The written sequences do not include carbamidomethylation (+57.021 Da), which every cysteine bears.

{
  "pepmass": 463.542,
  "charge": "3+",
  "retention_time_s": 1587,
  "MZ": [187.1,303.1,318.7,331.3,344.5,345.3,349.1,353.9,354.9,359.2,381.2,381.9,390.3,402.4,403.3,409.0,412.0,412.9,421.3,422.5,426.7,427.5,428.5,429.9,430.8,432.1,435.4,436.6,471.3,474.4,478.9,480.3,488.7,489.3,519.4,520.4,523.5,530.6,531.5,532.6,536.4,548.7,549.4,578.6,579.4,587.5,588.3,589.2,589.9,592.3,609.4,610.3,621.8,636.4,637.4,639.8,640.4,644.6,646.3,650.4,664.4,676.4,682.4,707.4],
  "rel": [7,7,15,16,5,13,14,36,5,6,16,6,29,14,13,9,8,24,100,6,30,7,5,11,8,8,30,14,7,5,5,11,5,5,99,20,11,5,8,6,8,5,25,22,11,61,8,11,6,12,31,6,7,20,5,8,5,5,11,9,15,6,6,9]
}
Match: ECHLNADTVS[Formyl]SK
Posterior probability: 50%
Other contenders: ECHLNADTVSS[Formyl]K [35%]
Labelled peaks for the first candidate:
349.1  y3
471.3  b8^2
549.4  y5
578.6  b10^2
636.4  b5-18
637.4  b5-18 iso1
664.4  y6

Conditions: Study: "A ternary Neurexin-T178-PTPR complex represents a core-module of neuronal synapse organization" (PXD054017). The study's record names Mus musculus and Rattus norvegicus. The sample: material: brain membrane fraction; genotype: NRX3 knockout; treatment: affinity purification with anti-NRX3; method: Orbitrap Elite, CID top10. The protease used was trypsin. Precursors were fragmented using CID. Fragment masses are of low resolution, good to about 0.5 m/z.